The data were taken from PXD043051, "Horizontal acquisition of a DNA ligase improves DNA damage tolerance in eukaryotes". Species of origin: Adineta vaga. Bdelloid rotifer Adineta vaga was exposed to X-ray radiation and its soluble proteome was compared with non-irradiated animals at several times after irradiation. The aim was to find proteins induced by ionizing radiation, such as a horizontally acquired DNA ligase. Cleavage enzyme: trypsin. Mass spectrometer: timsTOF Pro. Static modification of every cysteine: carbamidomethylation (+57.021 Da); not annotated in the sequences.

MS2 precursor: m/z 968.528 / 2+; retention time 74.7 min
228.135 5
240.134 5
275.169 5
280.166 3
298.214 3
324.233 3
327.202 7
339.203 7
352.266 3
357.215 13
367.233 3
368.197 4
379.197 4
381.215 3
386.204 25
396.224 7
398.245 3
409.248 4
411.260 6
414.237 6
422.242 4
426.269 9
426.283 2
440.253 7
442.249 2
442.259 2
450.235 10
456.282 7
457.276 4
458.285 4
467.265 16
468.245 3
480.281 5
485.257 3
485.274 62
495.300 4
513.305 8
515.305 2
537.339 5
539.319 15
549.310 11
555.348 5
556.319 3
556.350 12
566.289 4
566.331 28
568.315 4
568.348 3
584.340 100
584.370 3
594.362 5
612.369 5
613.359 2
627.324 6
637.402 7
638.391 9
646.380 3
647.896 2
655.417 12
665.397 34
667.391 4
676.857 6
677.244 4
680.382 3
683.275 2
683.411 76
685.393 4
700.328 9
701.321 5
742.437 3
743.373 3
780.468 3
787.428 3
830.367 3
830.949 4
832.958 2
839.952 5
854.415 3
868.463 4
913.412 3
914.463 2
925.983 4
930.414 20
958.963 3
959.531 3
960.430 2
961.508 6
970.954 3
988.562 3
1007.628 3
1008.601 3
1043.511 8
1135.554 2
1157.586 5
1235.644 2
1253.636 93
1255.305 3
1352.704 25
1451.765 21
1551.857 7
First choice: ASVQVVVPLLSE[Methyl]SYSSTR
Assignment confidence: 0.90
Alternative assignments: none found
Calculated monoisotopic mass: 1935.0313 Da
Explained intensity: 69%
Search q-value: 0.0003
Assignments: 228.14 int. VQ, 240.13 b3-H2O, 298.21 int. VVV, 327.20 int. VQV, 368.20 b4-H2O, 386.20 b4, 411.26 int. PLLS, 414.24 int. SVQV, 426.27 int. VQVV, 450.24 y4, 457.28 a5, 467.27 b5-H2O, 468.25 b5-NH3, 485.27 b5, 556.35 a6, 566.33 b6-H2O, 584.34 b6, 627.32 y11++, 655.42 a7, 665.40 b7-H2O, 676.86 y12++, 683.41 b7, 700.33 y6, 780.47 b8, 830.95 y15-H2O++, 839.95 y15++, 930.41 y8, 959.53 p-H2O++, 1043.51 y9, 1235.64 y11-H2O, 1253.64 y11, 1352.70 y12, 1451.77 y13